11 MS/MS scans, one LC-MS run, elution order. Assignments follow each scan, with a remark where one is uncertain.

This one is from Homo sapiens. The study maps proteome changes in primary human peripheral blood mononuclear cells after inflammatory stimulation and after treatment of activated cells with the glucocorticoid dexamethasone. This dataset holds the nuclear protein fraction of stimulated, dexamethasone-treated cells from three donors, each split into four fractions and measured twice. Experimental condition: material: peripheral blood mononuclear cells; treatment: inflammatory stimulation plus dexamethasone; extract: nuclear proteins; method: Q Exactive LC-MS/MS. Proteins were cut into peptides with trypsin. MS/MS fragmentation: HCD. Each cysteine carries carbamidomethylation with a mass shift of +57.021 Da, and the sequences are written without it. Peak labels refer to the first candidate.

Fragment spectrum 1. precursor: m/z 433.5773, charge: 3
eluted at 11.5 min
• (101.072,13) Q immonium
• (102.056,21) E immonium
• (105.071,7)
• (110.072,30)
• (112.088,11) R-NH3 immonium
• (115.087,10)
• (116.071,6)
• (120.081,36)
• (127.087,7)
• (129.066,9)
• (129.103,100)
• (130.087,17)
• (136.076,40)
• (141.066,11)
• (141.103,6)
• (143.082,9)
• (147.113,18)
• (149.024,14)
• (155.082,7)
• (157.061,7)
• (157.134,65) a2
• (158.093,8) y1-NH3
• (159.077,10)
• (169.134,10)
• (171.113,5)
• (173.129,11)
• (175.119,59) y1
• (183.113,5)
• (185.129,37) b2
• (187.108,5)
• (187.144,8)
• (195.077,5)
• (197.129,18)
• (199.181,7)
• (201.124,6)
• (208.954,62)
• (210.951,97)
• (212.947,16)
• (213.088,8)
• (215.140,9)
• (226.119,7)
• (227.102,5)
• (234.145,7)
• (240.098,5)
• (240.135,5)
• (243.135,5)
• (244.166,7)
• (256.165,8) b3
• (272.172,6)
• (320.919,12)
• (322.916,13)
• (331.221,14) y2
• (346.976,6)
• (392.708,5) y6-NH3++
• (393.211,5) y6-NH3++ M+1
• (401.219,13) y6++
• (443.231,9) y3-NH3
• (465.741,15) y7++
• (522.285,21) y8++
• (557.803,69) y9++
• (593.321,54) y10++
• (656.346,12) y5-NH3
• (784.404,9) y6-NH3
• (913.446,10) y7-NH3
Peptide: LAALEQNVERR
Confidence in the match: high, 99%

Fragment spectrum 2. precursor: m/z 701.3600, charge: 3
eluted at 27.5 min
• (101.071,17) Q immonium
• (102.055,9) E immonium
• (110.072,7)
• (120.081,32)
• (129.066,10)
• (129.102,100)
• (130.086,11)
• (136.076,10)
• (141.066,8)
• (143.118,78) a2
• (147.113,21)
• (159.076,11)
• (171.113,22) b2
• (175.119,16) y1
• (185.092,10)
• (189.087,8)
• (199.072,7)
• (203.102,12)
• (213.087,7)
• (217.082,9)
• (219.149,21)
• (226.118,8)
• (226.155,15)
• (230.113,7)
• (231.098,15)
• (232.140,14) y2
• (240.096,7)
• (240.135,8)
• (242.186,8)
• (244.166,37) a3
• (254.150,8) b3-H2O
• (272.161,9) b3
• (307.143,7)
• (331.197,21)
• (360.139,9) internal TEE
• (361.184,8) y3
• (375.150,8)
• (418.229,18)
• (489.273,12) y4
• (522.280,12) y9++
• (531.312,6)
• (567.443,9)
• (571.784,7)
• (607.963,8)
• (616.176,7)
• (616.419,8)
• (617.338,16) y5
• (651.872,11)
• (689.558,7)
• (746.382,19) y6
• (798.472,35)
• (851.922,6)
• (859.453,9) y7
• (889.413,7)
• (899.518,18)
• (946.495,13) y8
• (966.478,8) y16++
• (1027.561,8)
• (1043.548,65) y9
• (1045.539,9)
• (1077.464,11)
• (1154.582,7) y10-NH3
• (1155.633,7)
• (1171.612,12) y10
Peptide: GITEECLKQPSLEQKEGR
Confidence in the match: high, 99%

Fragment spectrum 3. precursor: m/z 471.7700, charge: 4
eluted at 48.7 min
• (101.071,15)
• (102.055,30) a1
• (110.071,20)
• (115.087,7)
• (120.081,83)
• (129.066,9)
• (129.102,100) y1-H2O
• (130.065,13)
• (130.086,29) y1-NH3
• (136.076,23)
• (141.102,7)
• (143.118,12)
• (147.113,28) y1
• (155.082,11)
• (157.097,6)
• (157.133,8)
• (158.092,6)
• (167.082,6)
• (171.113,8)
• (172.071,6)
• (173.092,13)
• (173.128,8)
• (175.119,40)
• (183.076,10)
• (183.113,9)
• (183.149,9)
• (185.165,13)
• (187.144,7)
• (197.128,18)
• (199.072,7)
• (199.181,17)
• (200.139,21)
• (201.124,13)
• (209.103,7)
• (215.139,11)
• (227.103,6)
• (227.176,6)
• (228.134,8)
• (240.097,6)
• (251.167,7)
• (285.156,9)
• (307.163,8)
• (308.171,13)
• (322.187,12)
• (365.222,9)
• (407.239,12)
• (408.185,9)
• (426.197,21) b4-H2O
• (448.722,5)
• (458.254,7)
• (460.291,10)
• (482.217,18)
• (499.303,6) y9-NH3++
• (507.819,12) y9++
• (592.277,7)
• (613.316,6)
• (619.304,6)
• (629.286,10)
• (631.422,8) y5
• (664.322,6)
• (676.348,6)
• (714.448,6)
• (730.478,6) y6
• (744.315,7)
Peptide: EGKEPSEIGNLVKDKLK
Confidence in the match: fairly high, 90%

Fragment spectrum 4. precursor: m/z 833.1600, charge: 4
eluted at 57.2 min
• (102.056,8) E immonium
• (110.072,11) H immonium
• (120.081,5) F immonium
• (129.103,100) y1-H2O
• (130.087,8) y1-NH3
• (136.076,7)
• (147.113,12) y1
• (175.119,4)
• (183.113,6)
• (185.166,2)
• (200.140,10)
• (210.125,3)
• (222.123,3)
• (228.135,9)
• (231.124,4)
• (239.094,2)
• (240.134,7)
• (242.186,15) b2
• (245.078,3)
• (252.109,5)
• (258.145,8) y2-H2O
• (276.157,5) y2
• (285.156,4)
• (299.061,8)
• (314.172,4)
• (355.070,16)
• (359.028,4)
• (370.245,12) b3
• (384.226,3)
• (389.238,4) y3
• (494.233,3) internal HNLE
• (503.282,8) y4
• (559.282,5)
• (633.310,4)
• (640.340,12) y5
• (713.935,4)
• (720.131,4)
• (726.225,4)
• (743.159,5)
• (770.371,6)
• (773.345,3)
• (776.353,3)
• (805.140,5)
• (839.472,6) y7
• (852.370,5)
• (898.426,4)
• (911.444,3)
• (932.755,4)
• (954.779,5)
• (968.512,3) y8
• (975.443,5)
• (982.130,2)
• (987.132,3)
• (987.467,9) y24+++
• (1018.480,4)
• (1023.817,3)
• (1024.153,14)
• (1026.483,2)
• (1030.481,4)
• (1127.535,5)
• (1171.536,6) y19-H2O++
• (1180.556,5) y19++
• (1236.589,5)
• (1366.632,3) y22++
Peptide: LKQVEDEKN(+0.98)SFREQLEEEEEAKHNLEK
Confidence in the match: low, 50%
Not ruled out: LKQVEDEKNSFREQ(+0.98)LEEEEEAKHNLEK - very low, 35%

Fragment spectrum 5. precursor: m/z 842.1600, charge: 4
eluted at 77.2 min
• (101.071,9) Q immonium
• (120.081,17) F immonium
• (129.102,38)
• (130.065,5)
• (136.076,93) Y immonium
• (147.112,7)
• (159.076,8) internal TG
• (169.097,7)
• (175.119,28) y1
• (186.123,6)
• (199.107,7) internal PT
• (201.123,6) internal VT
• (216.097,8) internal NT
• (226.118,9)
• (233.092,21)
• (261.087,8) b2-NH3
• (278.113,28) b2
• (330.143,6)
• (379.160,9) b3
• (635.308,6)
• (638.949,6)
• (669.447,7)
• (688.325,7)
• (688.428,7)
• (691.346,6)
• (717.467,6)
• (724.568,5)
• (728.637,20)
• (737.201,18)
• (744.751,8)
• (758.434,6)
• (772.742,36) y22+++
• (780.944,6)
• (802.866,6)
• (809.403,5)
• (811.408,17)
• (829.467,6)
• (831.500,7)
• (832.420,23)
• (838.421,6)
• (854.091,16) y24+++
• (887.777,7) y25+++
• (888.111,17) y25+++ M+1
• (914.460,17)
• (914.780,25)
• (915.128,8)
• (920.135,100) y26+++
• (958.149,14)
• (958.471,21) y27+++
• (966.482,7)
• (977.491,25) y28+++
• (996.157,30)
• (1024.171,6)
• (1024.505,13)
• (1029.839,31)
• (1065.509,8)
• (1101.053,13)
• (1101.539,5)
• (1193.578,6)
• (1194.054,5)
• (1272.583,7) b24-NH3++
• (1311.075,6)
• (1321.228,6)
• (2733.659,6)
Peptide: YNTGGN(+0.98)PTEDVSVNSRPFRVTGPNSSSGIQAR
Confidence in the match: very low, 30%
Not ruled out: YNTGGNPTEDVSVNSRPFRVTGPN(+0.98)SSSGIQAR - very low, 20%; YNTGGNPTEDVSVNSRPFRVTGPNSSSGIQ(+0.98)AR - very low, 15%; YNTGGNPTEDVSVN(+0.98)SRPFRVTGPNSSSGIQAR - very low, 15%; none of these - very low, 20%

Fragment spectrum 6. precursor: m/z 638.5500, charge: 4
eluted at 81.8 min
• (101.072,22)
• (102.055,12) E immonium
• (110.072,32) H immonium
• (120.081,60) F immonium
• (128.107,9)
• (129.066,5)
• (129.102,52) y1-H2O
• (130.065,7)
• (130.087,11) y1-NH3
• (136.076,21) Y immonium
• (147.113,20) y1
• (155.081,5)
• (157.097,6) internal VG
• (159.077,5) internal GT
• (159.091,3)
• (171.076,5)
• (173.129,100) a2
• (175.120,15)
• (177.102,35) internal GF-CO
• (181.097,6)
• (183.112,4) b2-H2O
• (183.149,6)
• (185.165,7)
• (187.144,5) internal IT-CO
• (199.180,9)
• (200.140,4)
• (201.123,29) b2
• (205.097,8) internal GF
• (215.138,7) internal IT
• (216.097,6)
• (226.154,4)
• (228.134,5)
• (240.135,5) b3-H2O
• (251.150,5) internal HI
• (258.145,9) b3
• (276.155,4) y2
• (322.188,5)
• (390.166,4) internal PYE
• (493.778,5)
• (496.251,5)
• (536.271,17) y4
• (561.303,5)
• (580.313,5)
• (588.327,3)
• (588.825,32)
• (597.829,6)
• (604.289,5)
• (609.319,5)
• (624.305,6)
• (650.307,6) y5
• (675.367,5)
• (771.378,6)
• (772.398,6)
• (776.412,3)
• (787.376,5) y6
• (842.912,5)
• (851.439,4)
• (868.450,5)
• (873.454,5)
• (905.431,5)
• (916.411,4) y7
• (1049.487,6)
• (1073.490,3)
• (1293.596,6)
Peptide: TVGFGTN(+0.98)NSEHITYLEHNPYEK
Confidence in the match: low, 45%
Not ruled out: TVGFGTNN(+0.98)SEHITYLEHNPYEK - low, 40%; TVGFGTNNSEHITYLEHNPYEK selected as M+1 - very low, 5%

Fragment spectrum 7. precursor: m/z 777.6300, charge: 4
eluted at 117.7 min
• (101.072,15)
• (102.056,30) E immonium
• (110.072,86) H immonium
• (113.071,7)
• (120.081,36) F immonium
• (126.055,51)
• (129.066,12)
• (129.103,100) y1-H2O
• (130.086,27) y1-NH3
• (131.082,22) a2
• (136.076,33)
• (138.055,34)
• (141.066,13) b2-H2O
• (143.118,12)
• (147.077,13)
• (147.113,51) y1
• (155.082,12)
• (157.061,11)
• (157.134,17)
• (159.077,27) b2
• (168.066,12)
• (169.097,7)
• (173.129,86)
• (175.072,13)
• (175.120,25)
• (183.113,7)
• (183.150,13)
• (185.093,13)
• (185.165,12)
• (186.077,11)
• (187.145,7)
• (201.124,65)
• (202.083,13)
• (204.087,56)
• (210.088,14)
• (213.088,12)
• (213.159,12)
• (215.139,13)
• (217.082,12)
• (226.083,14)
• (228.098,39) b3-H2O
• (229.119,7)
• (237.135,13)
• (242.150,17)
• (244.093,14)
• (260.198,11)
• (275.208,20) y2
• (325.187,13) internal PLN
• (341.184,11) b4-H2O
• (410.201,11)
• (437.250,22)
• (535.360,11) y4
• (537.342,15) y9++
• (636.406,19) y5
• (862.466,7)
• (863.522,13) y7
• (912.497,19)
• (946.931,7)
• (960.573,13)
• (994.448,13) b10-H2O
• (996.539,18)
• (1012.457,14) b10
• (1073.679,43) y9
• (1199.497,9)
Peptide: ASSISLDHNSVSSSSEN(+0.98)SDEPLNLTFIKK
Confidence in the match: medium, 80%
Not ruled out: ASSISLDHN(+0.98)SVSSSSENSDEPLNLTFIKK - very low, 5%; none of these - very low, 15%

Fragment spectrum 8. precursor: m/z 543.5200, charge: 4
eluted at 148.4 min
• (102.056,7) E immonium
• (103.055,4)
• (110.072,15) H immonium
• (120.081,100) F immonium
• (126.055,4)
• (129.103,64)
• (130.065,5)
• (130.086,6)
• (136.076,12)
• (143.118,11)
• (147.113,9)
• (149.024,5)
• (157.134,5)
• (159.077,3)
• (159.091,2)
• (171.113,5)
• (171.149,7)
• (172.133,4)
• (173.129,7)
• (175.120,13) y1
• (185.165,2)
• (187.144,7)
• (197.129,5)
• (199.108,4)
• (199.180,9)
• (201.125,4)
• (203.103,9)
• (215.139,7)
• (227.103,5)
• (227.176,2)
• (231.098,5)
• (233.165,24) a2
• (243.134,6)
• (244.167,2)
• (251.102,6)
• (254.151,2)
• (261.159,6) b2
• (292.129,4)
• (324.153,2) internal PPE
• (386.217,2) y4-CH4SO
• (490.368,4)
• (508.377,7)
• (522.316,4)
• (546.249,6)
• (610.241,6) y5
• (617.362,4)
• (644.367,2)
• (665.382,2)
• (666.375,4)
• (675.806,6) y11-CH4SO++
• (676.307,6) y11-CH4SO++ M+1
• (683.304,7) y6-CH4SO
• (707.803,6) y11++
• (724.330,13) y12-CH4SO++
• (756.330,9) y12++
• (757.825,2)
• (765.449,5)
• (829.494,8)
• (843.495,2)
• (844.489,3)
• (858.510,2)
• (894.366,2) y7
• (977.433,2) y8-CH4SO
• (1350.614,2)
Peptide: FLTGIKPPEFFFHCM(+15.99)AGR
Confidence in the match: fairly high, 90%

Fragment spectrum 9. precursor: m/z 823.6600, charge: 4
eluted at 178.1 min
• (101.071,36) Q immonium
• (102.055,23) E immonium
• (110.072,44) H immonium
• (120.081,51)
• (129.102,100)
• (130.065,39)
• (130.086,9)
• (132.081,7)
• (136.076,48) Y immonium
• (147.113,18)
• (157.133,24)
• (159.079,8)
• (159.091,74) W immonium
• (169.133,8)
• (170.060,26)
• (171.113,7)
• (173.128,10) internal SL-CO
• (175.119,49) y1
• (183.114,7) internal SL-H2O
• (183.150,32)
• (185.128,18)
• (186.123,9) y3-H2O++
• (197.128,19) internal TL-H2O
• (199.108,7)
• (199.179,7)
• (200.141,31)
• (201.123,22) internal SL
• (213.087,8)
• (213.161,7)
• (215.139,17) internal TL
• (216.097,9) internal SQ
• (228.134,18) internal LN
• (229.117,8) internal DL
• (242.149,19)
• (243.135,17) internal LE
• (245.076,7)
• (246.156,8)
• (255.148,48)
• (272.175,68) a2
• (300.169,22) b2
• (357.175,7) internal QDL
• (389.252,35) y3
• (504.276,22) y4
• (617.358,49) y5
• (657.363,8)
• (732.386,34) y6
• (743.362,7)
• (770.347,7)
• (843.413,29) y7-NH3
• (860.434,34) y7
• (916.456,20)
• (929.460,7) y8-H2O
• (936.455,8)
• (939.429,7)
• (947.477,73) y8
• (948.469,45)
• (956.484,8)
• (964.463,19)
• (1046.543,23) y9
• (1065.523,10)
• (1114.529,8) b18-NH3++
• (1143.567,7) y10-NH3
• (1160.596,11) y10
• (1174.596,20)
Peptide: WLESSQHTLNYWKEQSLNVSQDLDTIR selected as M+1
Confidence in the match: fairly high, 90%

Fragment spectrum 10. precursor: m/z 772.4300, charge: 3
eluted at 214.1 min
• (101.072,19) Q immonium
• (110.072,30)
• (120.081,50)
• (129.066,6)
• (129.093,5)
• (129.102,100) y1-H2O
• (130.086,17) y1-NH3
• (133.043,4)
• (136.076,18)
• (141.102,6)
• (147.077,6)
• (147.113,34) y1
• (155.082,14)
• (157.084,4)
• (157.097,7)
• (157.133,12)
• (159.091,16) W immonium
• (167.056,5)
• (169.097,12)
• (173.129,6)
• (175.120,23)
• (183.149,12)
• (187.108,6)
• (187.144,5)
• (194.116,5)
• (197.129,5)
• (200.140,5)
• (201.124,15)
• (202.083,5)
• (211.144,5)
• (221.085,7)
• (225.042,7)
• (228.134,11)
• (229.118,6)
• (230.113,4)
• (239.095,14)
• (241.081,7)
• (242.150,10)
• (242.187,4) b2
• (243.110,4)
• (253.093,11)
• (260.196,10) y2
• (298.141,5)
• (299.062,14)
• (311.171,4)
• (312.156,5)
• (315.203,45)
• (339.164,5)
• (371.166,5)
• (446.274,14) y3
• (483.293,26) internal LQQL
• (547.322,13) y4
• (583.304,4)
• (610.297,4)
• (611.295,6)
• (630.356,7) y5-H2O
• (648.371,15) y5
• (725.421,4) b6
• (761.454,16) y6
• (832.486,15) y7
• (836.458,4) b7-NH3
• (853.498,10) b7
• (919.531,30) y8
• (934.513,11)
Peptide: IKQNLQQLNSDISAITTWLK selected as M+1
Confidence in the match: medium, 80%
Not ruled out: IKQNLQQLN(+0.98)SDISAITTWLK - very low, 5%

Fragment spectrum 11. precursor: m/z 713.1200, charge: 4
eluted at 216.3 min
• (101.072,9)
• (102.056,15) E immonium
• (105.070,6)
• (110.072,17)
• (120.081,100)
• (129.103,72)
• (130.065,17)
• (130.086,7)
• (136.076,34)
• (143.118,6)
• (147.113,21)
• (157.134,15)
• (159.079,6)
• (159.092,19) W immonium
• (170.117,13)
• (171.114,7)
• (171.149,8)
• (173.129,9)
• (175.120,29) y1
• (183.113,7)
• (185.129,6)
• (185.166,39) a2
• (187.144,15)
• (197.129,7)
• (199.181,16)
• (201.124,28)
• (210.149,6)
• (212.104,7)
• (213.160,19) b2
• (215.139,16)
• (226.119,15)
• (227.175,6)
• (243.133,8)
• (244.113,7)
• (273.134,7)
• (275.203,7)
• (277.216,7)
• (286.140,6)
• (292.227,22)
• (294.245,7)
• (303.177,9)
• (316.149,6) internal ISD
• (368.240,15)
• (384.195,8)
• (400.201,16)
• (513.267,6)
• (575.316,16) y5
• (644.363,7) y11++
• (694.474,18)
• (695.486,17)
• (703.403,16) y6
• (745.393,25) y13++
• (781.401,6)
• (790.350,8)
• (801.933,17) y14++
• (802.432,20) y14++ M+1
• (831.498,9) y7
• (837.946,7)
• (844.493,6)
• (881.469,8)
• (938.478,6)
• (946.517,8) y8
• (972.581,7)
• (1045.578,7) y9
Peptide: LVNWSCTLNSAISDIEVDKKELTGR selected as M+1
Confidence in the match: fairly high, 85%
Not ruled out: LVNWSCTLN(+0.98)SAISDIEVDKKELTGR - very low, 5%